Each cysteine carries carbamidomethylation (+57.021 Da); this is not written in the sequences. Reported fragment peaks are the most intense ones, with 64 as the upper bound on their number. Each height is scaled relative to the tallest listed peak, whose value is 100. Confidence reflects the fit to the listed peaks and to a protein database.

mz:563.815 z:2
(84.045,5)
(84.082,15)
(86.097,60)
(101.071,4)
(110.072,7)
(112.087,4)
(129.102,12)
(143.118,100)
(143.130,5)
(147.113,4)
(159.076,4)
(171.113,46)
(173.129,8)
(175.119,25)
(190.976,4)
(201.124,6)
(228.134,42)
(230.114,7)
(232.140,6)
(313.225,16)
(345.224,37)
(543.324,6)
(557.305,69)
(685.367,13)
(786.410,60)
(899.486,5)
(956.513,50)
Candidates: {"AVGLTQPDIGR": "50%", "AVGITQPDIGR": "50%"}
Marked peaks (top candidate): y1 +R (175.119), y2 +G (232.140), y3 +I (345.224), y5 +PD (557.305), y6 +Q (685.367), y7 +T (786.410), y9 +GL (956.513), b2 +AV (171.113), b3 +G (228.134), a2 (143.118), internal-TQ (230.114), imm(Q-NH3) (84.045), imm(L/I) (86.097), imm(Q) (101.071), imm(R-NH3) (112.087)

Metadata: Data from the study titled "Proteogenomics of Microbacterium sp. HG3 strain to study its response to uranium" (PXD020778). Sample origin: Microbacterium sp. The sample: strain: HG3. For digestion, trypsin was used. Instrument | Q Exactive HF.